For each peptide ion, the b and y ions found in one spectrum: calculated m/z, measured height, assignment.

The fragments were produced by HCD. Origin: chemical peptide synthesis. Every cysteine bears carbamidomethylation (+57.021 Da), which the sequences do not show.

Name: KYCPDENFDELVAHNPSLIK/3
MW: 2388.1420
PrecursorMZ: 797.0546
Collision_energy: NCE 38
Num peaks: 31
147.113 59 y1
260.197 35 y2
292.166 16 b2
373.281 14 y3
404.737 13 y7^2
440.256 2 y8^2
452.196 45 b3
454.184 1 b7^2
460.313 9 y4
489.790 4 y9^2
527.719 3 b8^2
557.366 100 y5
585.232 5 b9^2
649.753 5 b10^2
664.276 13 b5
671.409 41 y6
793.319 16 b6
808.468 29 y7
879.505 46 y8
907.361 24 b7
916.899 13 b15^2
978.573 23 y9
1054.430 9 b8
1091.657 5 y10
1169.457 20 b9
1220.700 3 y11
1298.499 20 b10
1335.727 5 y12
1411.583 9 b11
1510.652 3 b12
1581.689 5 b13

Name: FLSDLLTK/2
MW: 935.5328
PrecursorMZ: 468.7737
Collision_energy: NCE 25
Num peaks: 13
147.113 3 y1
248.160 5 y2
261.160 23 b2
348.192 1 b3
361.245 2 y3
395.239 2 y7^2
463.219 1 b4
474.329 4 y4
576.303 1 b5
589.356 4 y5
676.388 100 y6
689.387 1 b6
789.472 16 y7

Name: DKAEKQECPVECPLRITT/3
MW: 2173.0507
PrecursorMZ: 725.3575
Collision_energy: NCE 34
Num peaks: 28
120.066 12 y1
221.113 9 y2
244.129 26 b2
315.166 16 b3
350.721 17 y6^2
415.206 5 b7^2
444.209 21 b4
490.298 13 y4
495.221 19 b8^2
543.748 16 b9^2
572.304 9 b5
603.382 9 y5
657.803 5 b11^2
673.334 2 y11^2
700.435 100 y6
737.819 2 b12^2
829.405 9 b7
860.466 69 y7
865.932 2 y14^2
920.938 3 b15^2
930.453 2 y15^2
965.972 6 y16^2
989.508 83 y8
1028.004 1 b17^2
1088.577 13 y9
1185.630 27 y10
1314.599 1 b11
1345.660 2 y11